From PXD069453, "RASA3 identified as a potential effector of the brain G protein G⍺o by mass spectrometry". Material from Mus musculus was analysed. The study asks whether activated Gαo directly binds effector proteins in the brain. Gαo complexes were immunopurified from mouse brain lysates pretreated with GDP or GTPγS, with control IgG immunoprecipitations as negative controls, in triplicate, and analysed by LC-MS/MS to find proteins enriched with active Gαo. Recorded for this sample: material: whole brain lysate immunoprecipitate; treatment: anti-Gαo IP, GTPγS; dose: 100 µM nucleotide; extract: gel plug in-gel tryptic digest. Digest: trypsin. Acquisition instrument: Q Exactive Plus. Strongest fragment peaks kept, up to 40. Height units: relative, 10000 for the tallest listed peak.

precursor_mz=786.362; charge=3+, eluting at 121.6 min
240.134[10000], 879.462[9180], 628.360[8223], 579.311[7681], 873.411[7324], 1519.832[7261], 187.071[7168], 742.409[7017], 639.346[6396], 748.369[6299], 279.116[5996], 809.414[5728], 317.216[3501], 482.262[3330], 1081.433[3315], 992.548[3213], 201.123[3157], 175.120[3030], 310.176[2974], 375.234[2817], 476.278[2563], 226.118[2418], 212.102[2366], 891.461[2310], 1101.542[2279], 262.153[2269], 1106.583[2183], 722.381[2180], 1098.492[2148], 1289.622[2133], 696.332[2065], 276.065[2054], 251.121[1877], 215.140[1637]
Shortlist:
1) DASPGGPGGPGFASTDISM(+15.99)YTLSR (prob. 0.90)
Modifications: oxidation on M19
Molecular formula: C100H153N27O37S
Theoretical neutral mass: 2356.0641 Da
Matched intensity: 32%
Bonds covered: 9 of 23
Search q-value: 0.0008
Protein match: Voltage-dependent calcium channel gamma-8 subunit (Cacng8, Q8VHW2)
Residues: 288-311
Protein's organism: Mus musculus
Observed mass: 2356.064 Da
Residues the ladder does not order: D1-A2, S3-A13, S14-T15, D16-I17, S18-M19
Peak labels: 175.120 y1; 187.071 b2; 212.102 int PGG; 262.153 y2; 375.234 y3; 476.278 y4; 639.346 y5; 722.381 y6-CH4SO; 809.414 y7-CH4SO; 873.411 y7; 1101.542 y9; 1289.622 y11